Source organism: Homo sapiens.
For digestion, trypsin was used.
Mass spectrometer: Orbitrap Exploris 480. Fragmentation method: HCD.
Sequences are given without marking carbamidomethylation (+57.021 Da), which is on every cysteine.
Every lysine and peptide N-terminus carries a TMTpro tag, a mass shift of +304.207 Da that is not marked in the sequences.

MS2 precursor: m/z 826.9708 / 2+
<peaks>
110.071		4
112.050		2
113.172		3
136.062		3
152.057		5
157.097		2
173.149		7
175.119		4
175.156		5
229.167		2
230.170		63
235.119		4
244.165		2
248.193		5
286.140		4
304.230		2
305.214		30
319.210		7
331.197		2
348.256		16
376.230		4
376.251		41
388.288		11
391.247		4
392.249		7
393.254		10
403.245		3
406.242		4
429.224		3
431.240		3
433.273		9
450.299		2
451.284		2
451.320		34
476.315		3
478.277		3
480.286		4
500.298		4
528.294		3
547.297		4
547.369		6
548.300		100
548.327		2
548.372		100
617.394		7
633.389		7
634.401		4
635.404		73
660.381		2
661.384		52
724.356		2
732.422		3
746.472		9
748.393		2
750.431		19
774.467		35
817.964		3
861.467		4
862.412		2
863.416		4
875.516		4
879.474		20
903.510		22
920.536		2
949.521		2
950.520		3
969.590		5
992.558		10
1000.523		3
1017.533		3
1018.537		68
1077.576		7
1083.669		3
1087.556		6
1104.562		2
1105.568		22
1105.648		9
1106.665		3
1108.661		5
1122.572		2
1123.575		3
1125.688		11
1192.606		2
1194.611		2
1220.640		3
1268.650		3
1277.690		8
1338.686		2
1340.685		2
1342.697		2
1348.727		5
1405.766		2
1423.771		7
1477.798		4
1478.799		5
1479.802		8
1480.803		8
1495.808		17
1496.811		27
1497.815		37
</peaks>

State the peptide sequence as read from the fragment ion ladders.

Precursor: m/z 826.9708; charge: 2+; neutral mass: 1651.927 Da.

y ions, from the C-terminus, starting at water plus a proton (19.018):
y1 451.320: +432.302 = K(+304.21)
y2 548.372: +97.052 = P
y3 635.404: +87.032 = S
y4 750.431: +115.027 = D
y5 879.474: +129.043 = E
y6 992.558: +113.084 = L/I
y7 1105.648: +113.090 = L/I
y9 1277.690: +172.042 = tentatively D + G, order unknown
MH+ - last y ion: 375.24 = A with the terminal +304.21

From a start of one proton (1.007), the b ions read from the N-terminal end:
b1 376.251: +375.244 = A with the terminal +304.21
b2 433.273: +57.022 = G
b3 548.300: +115.027 = D
b4 661.384: +113.084 = L/I
b5 774.467: +113.083 = L/I
b6 903.510: +129.043 = E
b7 1018.537: +115.027 = D
b8 1105.568: +87.031 = S
Going from the last b ion to the whole peptide (MH+ minus water): 529.36 = tentatively K(+304.21) + P, order unknown

AGDLLEDSPK, calculated mass 1651.928 Da, is the peptide that was matched. The mass differences alone cannot distinguish L from I.

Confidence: 99%
Identified fragments: y_2 548.372, b_3 548.300, y_3 635.404, b_7 1018.537, b_4 661.384, b_1 376.251, b_5 774.467, y_1 451.320, tag ion 305.214, b_6 903.510, b_8 1105.568, y_5 879.474, y_4 750.431, a_1 348.256, y_6 992.558, b_2 433.273, a_5 746.472, y_7 1105.648, y_9 1277.690, y_3-H2O 617.394, a_4 633.389, a_8 1077.576, b_8-H2O 1087.556, a_6 875.516, y_5-H2O 861.467, GDL internal 286.140, b_7-H2O 1000.523, parent-H2O²⁺ 817.964, y_4-H2O 732.422